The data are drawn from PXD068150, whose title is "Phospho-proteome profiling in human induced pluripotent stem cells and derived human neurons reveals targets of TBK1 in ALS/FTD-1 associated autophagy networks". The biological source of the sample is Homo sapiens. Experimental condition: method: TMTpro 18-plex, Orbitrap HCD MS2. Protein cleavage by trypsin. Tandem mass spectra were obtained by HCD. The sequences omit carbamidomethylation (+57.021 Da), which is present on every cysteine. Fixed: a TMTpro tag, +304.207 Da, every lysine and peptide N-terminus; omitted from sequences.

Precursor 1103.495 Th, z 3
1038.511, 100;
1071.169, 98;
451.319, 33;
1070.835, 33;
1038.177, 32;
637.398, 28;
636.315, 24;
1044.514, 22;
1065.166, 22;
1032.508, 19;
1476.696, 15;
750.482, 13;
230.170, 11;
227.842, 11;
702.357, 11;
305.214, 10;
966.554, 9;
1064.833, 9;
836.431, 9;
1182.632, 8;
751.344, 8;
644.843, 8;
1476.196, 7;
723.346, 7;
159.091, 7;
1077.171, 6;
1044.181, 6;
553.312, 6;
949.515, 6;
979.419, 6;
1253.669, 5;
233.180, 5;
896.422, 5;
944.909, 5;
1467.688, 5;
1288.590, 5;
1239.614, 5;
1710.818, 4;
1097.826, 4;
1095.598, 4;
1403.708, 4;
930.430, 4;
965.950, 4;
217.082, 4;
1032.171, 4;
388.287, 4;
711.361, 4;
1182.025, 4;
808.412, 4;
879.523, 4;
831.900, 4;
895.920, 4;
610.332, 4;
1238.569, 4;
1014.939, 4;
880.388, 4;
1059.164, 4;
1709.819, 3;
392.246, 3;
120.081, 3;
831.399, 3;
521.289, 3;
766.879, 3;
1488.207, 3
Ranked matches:
1) SEDSLLRNS(ph)DEEES(ph)ASESELWK (prob. 99%)
Modifications: phosphorylation on S9 and phosphorylation on S14
Intensity explained: 55%
Bond coverage: 19 of 21
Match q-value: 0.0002
From protein: Protein FRA10AC1 (FRA10AC1, Q70Z53)
Labelled peaks: 1071.17 [prec-H3PO4(3+) isotope], 451.32 [y1], 1070.84 [prec-H3PO4(3+)], 637.40 [y2], 636.32 [b3], 750.48 [y3], 702.36 [b10-H3PO4(2+)], 305.21 [tag ion], 966.55 [y5], 836.43 [b5], 1182.63 [y7], 751.34 [b10(2+)], 644.84 [b9-H3PO4(2+)], 723.35 [b4], 159.09 [imm. W], 553.31 [b7(2+)], 949.52 [b6], 979.42 [b14-H3PO4(2+)], 1253.67 [y8], 896.42 [b13-H3PO4(2+) isotope], 944.91 [b13(2+)], 1710.82 [y12-H3PO4 isotope], 1097.83 [prec-NH3(3+)], 1095.60 [y6], 1403.71 [b10-H3PO4], 879.52 [y4], 831.90 [b12-H3PO4(2+) isotope], 895.92 [b13-H3PO4(2+)], 610.33 [b8(2+)], 1014.94 [b15-H3PO4(2+)], 880.39 [b12(2+)], 1709.82 [y12-H3PO4], 392.25 [b1], 831.40 [b12-H3PO4(2+)], 521.29 [b2], 766.88 [b11-H3PO4(2+)]